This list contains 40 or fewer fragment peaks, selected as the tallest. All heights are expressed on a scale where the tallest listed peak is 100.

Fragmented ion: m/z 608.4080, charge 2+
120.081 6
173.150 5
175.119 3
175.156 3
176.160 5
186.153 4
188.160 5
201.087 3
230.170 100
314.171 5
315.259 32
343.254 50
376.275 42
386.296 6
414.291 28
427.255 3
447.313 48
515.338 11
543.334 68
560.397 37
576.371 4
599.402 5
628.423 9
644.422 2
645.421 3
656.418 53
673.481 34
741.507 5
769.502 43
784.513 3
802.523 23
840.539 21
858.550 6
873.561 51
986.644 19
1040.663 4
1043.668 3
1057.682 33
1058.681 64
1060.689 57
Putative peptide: (+229.16)-LAELLAK(+229.16) (confidence 0.75); alternatively (+229.16)-LAEILAK(+229.16) (confidence 0.20)
The sequence fits with Ile and with Leu.
Measured neutral mass: 1214.801 Da
Assigned peaks (top candidate):
y1 +K(+229.16) 376.275
y2 +A 447.313
y3 +L 560.397
y4 +L 673.481
y5 +E 802.523
y6 +A 873.561
b1 +(+229.16)-L 343.254
b2 +A 414.291
b3 +E 543.334
b4 +L 656.418
b5 +L 769.502
b6 +A 840.539
y5-H2O 784.513
a1 315.259
a2 386.296
a3 515.338
a4 628.423
a5 741.507
prec-H2O++ 599.402
int AE 201.087
int AEL 314.171
int AELL 427.255
tag ion 230.170

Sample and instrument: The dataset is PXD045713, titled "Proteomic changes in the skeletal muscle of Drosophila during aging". Biological source: Drosophila melanogaster. Experimental condition: run type: fraction series; strain: w1118; material: thorax (skeletal muscle), male; mixed conditions: age 1 week and 8 weeks; fraction: 12. Protease used: trypsin. Measured on Orbitrap Fusion (HCD).